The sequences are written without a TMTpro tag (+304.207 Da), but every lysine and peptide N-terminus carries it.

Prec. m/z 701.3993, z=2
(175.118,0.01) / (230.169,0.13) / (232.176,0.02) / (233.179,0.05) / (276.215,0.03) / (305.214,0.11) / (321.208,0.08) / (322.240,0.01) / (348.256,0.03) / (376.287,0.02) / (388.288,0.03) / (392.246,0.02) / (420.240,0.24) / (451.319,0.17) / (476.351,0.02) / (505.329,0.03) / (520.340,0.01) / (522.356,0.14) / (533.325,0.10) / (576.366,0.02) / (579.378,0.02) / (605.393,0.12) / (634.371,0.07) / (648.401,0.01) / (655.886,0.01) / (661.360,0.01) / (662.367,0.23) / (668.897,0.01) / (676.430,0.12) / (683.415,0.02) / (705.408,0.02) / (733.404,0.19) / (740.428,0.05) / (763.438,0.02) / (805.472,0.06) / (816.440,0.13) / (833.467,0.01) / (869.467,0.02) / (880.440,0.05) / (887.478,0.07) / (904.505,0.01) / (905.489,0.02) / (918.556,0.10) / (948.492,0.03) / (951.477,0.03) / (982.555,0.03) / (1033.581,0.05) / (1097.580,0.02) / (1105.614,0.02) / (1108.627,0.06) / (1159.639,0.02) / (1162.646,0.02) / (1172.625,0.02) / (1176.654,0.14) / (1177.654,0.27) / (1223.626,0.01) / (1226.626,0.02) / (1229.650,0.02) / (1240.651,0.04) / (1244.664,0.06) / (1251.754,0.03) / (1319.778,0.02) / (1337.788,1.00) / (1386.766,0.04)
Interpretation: DLEAM[+15.9949]AK (0.99)
Molecular formula: C48[13C]14H106N10[15N]4O19S
Theoretical neutral mass: 1400.7830 Da
Bond coverage: 6 of 6
Source protein: Surfeit locus protein 1 (Surf1, P09925)
Protein positions: 237-243
Organism: Mus musculus
Observed mass: 1400.784 Da
Peaks accounted for:
(175.118,0.01) (unknown) / (230.169,0.13) (unknown) / (232.176,0.02) (unknown) / (233.179,0.05) (unknown) / (276.215,0.03) (unknown) / (305.214,0.11) (cleaved tag) / (321.208,0.08) (unknown) / (322.240,0.01) (unknown) / (348.256,0.03) (unknown) / (376.287,0.02) (unknown) / (388.288,0.03) (unknown) / (392.246,0.02) (a1+) / (420.240,0.24) (b1+) / (451.319,0.17) (y1+) / (476.351,0.02) (unknown) / (505.329,0.03) (a2+) / (520.340,0.01) (unknown) / (522.356,0.14) (y2+) / (533.325,0.10) (b2+) / (576.366,0.02) (unknown) / (579.378,0.02) (unknown) / (605.393,0.12) (y3-CH4SO+) / (634.371,0.07) (a3+) / (648.401,0.01) (unknown) / (655.886,0.01) (unknown) / (661.360,0.01) (unknown) / (662.367,0.23) (b3+) / (668.897,0.01) (unknown) / (676.430,0.12) (y4-CH4SO+) / (683.415,0.02) (unknown) / (705.408,0.02) (a4+) / (733.404,0.19) (b4+) / (740.428,0.05) (y4+) / (763.438,0.02) (unknown) / (805.472,0.06) (y5-CH4SO+) / (816.440,0.13) (b5-CH4SO+) / (833.467,0.01) (unknown) / (869.467,0.02) (y5+) / (880.440,0.05) (b5+) / (887.478,0.07) (b6-CH4SO+) / (904.505,0.01) (unknown) / (905.489,0.02) (unknown) / (918.556,0.10) (y6-CH4SO+) / (948.492,0.03) (unknown) / (951.477,0.03) (b6+) / (982.555,0.03) (y6+) / (1033.581,0.05) (unknown) / (1097.580,0.02) (unknown) / (1105.614,0.02) (unknown) / (1108.627,0.06) (unknown) / (1159.639,0.02) (unknown) / (1162.646,0.02) (unknown) / (1172.625,0.02) (unknown) / (1176.654,0.14) (unknown) / (1177.654,0.27) (unknown) / (1223.626,0.01) (unknown) / (1226.626,0.02) (unknown) / (1229.650,0.02) (unknown) / (1240.651,0.04) (unknown) / (1244.664,0.06) (unknown) / (1251.754,0.03) (unknown) / (1319.778,0.02) (unknown) / (1337.788,1.00) (unknown) / (1386.766,0.04) (unknown)

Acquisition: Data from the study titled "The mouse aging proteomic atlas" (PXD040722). The sample was sourced from Mus musculus. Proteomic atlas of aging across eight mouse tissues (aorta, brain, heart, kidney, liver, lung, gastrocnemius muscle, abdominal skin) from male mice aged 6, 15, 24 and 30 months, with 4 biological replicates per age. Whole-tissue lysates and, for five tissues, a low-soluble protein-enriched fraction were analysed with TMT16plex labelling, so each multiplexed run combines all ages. Sample details: strain: C57BL/6J; genotype: wild type; mixed in run: ages 6, 15, 24 and 30 months. Proteolysis: trypsin. Spectrometer: Orbitrap Fusion Lumos.